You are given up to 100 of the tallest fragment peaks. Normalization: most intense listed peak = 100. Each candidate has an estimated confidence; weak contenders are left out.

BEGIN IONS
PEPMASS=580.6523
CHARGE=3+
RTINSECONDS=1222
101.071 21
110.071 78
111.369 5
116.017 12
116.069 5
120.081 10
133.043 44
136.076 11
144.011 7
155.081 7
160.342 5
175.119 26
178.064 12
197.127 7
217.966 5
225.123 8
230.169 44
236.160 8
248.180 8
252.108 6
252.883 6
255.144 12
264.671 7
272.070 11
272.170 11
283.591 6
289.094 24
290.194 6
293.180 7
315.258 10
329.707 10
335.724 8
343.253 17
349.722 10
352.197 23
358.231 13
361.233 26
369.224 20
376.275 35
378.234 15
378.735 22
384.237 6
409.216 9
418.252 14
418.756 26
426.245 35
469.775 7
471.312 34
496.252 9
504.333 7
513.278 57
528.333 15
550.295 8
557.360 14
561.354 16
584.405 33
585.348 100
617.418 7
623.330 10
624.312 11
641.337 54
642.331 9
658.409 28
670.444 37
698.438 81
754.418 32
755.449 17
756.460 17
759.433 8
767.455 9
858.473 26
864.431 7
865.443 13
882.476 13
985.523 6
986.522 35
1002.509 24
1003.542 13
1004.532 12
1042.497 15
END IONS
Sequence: [TMT6plex]-LQGGIC[Carbamidomethyl]QLQSGPPR
Match probability: 0.99
Modifications: a TMT 6/10/11-plex tag on the N-terminus and carbamidomethylation on C6; Elemental formula: C71[13C]4H127N22[15N]O22S; Matched intensity: 57%; Source protein: C-type mannose receptor 2 (MRC2, A0A8V0ZTV9); Protein's organism: Gallus gallus; Precursor neutral mass: 1738.935 Da
Interpreted peaks:
| m/z | ion |
|---|---|
| 585.348 | b4 |
| 698.438 | b5 |
| 513.278 | y5 |
| 641.337 | y6 |
| 133.043 | imm(C(cam)) |
| 230.169 | intact tag |
| 670.444 | a5 |
| 426.245 | y4 |
| 986.522 | b7 |
| 471.312 | b2 |
| 754.418 | y7 |
| 175.119 | y1 |
| 858.473 | b6 |
| 289.094 | int C[Carbamidomethyl]Q |
| 352.197 | y3-NH3 |
| 101.071 | imm(Q) |
| 369.224 | y3 |
| 343.253 | b1 |
| 1042.497 | y9 |
| 528.333 | b3 |
| 557.360 | a4 |
| 882.476 | y8 |
| 865.443 | y8-NH3 |
| 255.144 | y2-NH3 |
| 272.170 | y2 |
| 624.312 | y6-NH3 |
| 623.330 | y6-H2O |
| 315.258 | a1 |
| 496.252 | y5-NH3 |
| 409.216 | y4-NH3 |
| 155.081 | int GP |

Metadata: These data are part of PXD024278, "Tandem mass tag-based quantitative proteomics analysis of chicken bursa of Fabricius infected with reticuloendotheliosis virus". Sample source (organism): Gallus gallus. The sample: strain: specific-pathogen-free chicken; material: bursa of Fabricius; fraction: 5. The peptides result from digestion with trypsin. Instrument used: Q Exactive Plus. Fragmentation used: HCD.